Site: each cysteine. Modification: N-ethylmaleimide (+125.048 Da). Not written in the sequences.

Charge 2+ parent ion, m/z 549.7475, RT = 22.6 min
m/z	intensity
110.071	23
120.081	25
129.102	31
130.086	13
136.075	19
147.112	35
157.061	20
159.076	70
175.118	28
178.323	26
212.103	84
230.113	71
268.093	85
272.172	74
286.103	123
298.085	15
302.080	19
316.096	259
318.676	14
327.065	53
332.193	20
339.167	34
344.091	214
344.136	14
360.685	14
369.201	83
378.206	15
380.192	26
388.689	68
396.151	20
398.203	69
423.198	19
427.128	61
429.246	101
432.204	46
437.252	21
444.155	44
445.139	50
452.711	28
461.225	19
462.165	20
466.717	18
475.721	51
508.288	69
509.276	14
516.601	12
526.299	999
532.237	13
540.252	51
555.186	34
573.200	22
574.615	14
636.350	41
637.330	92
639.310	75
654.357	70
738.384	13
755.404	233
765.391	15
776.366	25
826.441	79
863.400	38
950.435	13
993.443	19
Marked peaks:
129.102 y1-H2O
130.086 y1-NH3
147.112 y1
212.103 int(TQ-H2O)
230.113 int(TQ)
316.096 a2
332.193 y3
344.091 b2
369.201 y7-H2O++
378.206 y7++
380.192 int(QPPG)
427.128 b3-H2O
429.246 y4
445.139 b3
509.276 y5-NH3
526.299 y5
555.186 b4-H2O
573.200 b4
637.330 y6-NH3
654.357 y6
738.384 y7-NH3
755.404 y7
Possible sequences:
- DCTQPPGQK (99%)
Elemental formula: C45H71N13O17S
Intensity explained: 62%
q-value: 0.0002

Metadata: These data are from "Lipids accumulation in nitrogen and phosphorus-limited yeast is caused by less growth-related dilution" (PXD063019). The study's record names Yarrowia lipolytica and Rhodotorula toruloides. Conditions of this sample: strain: IFO0880; material: cells; method: label-free data-dependent acquisition, Orbitrap Fusion Lumos. Proteins were subjected to digestion with trypsin. Frag. method: HCD.